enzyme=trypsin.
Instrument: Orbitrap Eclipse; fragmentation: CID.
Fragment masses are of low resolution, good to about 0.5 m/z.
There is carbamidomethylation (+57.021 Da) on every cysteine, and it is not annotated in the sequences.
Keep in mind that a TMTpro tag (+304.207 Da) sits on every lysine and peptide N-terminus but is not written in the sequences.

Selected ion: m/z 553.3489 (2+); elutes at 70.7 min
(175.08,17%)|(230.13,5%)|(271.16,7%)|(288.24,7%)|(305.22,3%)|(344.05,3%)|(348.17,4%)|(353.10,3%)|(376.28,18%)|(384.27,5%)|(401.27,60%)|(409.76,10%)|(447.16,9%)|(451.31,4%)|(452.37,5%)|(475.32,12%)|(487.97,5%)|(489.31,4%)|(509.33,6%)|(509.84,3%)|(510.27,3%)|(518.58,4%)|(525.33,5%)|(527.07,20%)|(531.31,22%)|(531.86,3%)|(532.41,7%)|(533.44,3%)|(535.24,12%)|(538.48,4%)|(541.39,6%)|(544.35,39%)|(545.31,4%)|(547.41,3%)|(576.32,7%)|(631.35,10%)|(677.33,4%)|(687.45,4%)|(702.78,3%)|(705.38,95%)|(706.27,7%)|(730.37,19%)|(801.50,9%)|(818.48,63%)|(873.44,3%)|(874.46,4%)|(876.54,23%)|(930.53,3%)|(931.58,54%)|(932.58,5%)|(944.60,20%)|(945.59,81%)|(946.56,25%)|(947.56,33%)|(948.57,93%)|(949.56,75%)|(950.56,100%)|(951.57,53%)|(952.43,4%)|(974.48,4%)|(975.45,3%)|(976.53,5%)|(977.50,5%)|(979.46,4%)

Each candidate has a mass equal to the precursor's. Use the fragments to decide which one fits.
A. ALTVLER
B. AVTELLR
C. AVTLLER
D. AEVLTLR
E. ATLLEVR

B

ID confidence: 99%
Assignments:
175.08 y1
271.16 y2-NH3
288.24 y2
348.17 a1
376.28 b1
384.27 y3-NH3
401.27 y3
447.16 a2
475.32 b2
544.35 parent-H2O 2+
576.32 b3
631.35 y5
687.45 b4-H2O
705.38 b4
706.27 b4 13C
730.37 y6
801.50 b5-NH3
818.48 b5
931.58 b6
932.58 b6 13C